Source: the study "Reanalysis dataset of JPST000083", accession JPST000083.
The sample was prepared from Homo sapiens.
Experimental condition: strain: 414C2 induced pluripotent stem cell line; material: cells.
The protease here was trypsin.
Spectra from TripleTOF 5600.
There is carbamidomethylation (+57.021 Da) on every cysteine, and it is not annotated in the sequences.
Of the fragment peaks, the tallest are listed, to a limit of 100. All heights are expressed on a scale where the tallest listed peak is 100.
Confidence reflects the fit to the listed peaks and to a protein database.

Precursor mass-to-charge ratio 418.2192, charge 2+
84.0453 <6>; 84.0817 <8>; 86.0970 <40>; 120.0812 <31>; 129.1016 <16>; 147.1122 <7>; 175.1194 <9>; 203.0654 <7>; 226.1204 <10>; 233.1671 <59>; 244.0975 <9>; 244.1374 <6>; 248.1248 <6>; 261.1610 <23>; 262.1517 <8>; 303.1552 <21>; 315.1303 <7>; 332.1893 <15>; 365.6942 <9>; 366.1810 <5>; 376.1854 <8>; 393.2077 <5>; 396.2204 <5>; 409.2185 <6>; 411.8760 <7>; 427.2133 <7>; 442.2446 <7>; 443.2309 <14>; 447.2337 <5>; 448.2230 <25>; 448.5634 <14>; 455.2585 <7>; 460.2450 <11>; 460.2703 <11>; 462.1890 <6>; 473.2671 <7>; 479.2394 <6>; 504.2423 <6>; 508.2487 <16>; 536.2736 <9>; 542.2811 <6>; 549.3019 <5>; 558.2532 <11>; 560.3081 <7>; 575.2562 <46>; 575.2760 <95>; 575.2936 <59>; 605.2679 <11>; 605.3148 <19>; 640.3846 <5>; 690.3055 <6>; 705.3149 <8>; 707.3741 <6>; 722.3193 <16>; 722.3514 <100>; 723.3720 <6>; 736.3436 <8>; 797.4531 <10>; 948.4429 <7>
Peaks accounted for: imm Q-NH3 (84.0453), imm K-NH3 (84.0817), imm L/I (86.0970), imm F (120.0812), y(1)-H2O (129.1016), y(1) (147.1122), a(2) (233.1671), b(2) (261.1610), internal-DQA (315.1303), y(3) (332.1893), b(3) (376.1854), parent-H2O++ (409.2185), y(4)-NH3 (443.2309), y(4) (460.2450), b(4) (504.2423), b(5)-NH3 (558.2532), b(5) (575.2760), y(6)-NH3 (705.3149), y(6) (722.3514)
Candidate sequences:
1. LFDQANK (very strong, 99%)
Chemical formula: C37H58N10O12; Calculated monoisotopic mass: 834.4236 Da; Intensity explained: 51%; Source protein: Tight junction protein 2 (TJP2, Q9UDY2); Species: Homo sapiens; Order taken from the database: none